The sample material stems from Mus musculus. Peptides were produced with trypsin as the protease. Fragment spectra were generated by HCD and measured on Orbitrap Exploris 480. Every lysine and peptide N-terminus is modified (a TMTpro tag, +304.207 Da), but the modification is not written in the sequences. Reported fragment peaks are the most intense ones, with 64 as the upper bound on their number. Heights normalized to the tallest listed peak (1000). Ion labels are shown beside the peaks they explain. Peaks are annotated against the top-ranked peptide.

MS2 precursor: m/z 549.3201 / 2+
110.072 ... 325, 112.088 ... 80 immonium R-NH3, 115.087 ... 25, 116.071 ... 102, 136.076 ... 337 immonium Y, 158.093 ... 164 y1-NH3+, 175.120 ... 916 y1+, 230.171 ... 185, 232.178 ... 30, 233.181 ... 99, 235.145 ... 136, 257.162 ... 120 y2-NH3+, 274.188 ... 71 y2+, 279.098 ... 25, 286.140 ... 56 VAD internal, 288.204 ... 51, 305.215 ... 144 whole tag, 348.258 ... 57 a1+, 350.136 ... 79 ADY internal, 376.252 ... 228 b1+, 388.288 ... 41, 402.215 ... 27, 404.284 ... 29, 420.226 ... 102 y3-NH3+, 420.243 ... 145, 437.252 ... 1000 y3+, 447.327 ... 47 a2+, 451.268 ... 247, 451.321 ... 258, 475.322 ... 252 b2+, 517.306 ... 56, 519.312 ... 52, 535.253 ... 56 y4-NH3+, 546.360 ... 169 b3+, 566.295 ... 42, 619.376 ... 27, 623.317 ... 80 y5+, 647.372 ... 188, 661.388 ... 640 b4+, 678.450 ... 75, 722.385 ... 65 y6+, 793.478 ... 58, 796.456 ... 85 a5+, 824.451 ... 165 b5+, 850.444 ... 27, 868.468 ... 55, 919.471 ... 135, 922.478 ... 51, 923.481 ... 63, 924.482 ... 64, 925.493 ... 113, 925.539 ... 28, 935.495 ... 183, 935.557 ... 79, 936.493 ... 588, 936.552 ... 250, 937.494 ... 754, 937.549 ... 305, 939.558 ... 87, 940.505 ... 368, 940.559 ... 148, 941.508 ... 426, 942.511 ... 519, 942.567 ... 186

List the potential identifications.
AVADYVR
Chance of being right: 99%
Alternatives: nothing close